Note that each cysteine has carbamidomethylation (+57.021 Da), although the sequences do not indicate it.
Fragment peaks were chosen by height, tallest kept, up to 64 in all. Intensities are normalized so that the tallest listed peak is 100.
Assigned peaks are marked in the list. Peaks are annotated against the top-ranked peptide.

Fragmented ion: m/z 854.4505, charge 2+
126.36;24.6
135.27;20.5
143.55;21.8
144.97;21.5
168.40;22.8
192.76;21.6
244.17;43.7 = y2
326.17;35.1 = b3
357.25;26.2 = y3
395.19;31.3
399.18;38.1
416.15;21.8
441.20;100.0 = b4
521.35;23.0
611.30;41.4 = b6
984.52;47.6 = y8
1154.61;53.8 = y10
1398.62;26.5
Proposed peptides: {"(-17.03)-QTLDIGIGPYFYLPK": 0.99}
Modifications: cyclisation to pyroglutamate on the N-terminus
Calculated monoisotopic mass: 1706.8920 Da
Mass error: -3.2 ppm
Matched intensity: 56%
Neutral mass: 1706.886 Da

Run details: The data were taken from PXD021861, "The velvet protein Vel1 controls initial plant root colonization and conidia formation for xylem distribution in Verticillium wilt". Organism: Verticillium dahliae JR2. Digest: trypsin. Spectra from Q Exactive HF. Fragment m/z values are singly charged equivalents where a charge could be assigned, and as recorded otherwise.